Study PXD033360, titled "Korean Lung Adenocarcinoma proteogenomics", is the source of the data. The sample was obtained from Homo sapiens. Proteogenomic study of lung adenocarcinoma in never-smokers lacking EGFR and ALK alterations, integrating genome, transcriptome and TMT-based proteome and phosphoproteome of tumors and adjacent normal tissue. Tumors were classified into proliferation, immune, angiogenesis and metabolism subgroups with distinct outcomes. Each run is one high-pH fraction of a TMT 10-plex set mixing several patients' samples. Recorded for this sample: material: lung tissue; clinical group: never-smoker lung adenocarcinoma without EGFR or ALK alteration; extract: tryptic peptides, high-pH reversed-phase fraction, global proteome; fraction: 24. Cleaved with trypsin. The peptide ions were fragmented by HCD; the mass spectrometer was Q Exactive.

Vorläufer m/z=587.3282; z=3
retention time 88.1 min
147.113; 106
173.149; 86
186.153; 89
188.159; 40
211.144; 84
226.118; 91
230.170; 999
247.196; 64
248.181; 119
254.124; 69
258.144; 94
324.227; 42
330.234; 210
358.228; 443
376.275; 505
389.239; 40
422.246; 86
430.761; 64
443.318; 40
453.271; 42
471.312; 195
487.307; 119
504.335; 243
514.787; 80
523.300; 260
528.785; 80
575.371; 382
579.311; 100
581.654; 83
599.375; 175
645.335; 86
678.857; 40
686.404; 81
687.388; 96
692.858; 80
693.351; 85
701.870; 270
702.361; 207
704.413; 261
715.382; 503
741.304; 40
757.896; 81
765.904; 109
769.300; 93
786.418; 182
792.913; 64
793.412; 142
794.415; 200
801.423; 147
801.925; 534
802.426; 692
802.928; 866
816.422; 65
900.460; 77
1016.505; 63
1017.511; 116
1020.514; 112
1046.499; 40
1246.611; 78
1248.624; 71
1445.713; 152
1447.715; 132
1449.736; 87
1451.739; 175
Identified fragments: 376.275 -> y1; 504.335 -> y2; 575.371 -> y3; 704.413 -> y4; 430.761 -> y5++; 523.300 -> y7++; 645.335 -> y9++; 358.228 -> b1; 471.312 -> b2; 715.382 -> b4; 786.418 -> b5; 900.460 -> b6; 528.785 -> b7++; 692.858 -> b10++; 487.307 -> y2-NH3; 686.404 -> y4-H2O; 687.388 -> y4-NH3; 422.246 -> y5-NH3++; 514.787 -> y7-NH3++; 579.311 -> y8-NH3++; 330.234 -> a1; 443.318 -> a2; 581.654 -> precursor-NH3+++; 230.170 -> cleaved tag
Likeliest peptide: (tmt)-QLDEANREAQK(tmt)
P(correct): 0.99
Modifications: a TMT 6/10/11-plex tag on the N-terminus and a TMT 6/10/11-plex tag on K11; Molecular formula: C68[13C]8H128N20[15N]2O25; Theoretical neutral mass: 1758.9630 Da; Precursor error: -0.1 ppm; Cleavages seen: 9 of 10; Organism: Homo sapiens